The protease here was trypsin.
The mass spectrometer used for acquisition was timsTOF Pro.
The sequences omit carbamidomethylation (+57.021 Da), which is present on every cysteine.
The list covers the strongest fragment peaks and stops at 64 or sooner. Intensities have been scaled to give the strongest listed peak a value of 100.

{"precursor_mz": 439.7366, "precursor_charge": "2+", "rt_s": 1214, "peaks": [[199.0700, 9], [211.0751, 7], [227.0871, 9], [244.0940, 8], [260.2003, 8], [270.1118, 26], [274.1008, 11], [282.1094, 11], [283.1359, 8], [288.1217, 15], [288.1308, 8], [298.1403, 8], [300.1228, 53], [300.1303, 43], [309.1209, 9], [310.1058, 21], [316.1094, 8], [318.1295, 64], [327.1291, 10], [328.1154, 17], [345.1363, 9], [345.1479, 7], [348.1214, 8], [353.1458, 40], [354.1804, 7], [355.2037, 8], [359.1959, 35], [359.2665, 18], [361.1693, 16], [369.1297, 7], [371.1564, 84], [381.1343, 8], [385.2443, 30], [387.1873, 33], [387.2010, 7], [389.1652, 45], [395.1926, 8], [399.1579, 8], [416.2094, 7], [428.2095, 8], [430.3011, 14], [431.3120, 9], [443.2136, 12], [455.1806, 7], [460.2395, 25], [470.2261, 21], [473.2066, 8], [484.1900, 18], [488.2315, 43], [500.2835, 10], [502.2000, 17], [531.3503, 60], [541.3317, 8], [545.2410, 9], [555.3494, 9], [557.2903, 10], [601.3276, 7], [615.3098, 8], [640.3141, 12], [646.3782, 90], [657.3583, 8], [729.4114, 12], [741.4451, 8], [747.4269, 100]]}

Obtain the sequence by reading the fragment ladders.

The precursor, m/z 439.7366 with charge state 2+, has neutral mass 877.459 Da.

y fragments, read from the C-terminus, starting with one water and one proton (19.018):
y2 260.2003: +241.1825 = possibly K + L/I
y3 359.2665: +99.0662 = V
y4 430.3011: +71.0346 = A
y5 531.3503: +101.0492 = T
y6 646.3782: +115.0279 = D
y7 747.4269: +101.0487 = T
How far from the last y ion to MH+? 131.04 = M

So far the sequence reads MTDTAV[241.1825], with masses in place of the unread parts.

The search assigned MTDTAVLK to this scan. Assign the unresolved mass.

LK accounts for the 241.1825 gap (calc. 241.179).
Total: 877.458 Da calculated, 877.459 Da from the precursor.

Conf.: 99%
Peaks accounted for: y2 (260.2003); int. DTA (288.1217); int. TDT (318.1295); b3 (348.1214); y3 (359.2665); int. TAVL (385.2443); int. DTAV (387.1873); int. TDTA (389.1652); y4 (430.3011); b5-18 (502.2000); y5 (531.3503); y6 (646.3782); y7-18 (729.4114); y7 (747.4269)